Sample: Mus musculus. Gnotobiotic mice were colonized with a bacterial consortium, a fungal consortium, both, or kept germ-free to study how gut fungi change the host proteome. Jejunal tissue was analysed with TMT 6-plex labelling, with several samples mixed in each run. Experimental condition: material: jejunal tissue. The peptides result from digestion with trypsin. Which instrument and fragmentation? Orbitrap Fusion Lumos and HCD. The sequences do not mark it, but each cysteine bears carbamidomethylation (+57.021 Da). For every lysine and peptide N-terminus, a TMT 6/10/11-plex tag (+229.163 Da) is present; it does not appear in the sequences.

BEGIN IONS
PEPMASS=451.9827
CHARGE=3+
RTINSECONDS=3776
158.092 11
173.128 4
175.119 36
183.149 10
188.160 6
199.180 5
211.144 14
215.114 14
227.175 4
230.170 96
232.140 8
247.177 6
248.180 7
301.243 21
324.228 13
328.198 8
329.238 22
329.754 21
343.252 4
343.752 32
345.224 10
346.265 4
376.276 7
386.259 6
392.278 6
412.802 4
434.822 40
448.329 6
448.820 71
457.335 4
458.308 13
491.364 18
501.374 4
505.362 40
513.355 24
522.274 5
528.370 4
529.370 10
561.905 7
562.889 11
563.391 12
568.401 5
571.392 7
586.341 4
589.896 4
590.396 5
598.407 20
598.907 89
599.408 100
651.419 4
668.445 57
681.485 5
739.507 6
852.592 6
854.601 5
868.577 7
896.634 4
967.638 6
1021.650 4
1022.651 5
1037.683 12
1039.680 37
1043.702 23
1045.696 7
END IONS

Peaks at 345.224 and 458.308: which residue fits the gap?
They sit 113.084 apart, and that matches leucine or isoleucine (L/I) (residue mass 113.084).

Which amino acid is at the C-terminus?
Arginine, R.

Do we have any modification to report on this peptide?
No modifications to list.

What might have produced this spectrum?
* VKPIIIGR 99%

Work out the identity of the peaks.
158.092 [y1-NH3+], 175.119 [y1+], 215.114 [y2-NH3+], 230.170 [tag ion], 232.140 [y2+], 301.243 [a1+], 324.228 [internal PII], 328.198 [y3-NH3+], 329.238 [b1+], 343.752 [b2++], 345.224 [y3+], 392.278 [b3++], 448.820 [b4++], 458.308 [y4+], 505.362 [b5++], 513.355 [y7++], 561.905 [b6++], 568.401 [internal KPI], 571.392 [y5+], 651.419 [y6-NH3+], 668.445 [y6+], 681.485 [internal KPII], 896.634 [b4+]